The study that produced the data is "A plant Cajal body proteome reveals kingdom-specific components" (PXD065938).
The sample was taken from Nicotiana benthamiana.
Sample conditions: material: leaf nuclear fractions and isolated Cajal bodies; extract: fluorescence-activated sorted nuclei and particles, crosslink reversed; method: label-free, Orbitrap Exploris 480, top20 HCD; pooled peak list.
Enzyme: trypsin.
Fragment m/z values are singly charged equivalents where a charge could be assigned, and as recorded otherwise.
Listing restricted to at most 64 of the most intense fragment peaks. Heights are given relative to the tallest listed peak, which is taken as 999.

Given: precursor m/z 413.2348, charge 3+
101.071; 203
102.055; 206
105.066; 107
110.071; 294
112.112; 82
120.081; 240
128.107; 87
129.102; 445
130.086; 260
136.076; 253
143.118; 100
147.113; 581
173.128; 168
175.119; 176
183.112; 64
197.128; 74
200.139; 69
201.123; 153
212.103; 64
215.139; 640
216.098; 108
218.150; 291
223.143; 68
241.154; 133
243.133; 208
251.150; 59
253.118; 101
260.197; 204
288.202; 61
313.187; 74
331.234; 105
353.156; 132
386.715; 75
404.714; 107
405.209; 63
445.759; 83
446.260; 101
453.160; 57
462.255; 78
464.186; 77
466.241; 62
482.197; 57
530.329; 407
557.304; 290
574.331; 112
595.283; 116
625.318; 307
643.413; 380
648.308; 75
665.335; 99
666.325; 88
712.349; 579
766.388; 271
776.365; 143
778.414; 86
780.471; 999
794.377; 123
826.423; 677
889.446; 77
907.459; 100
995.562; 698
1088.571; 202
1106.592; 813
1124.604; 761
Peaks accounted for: 147.113 is y1 +K, 218.150 is y2 +A, 331.234 is y3 +I, 530.329 is y5 +AQ, 643.413 is y6 +L, 780.471 is y7 +H, 995.562 is y9 +SQ, 1124.604 is y10 +E, 243.133 is b2 +LE, 595.283 is b5 +SQH, 907.459 is b8 +LAQ, 129.102 is y1-H2O, 130.086 is y1-NH3, 200.139 is y2-H2O, 201.123 is y2-NH3, 1106.592 is y10-H2O, 889.446 is b8-H2O, 215.139 is a2, 216.098 is int SQ, 251.150 is int HL, 313.187 is int LAQ, 353.156 is int SQH, 466.241 is int SQHL, 482.197 is int ESQH, 101.071 is immonium Q, 102.055 is immonium E, 110.071 is immonium H
Best candidate: LESQHLAQIAK
Certainty: 99%
Mods: none
Elemental formula: C54H92N16O17
Theoretical neutral mass: 1236.6826 Da
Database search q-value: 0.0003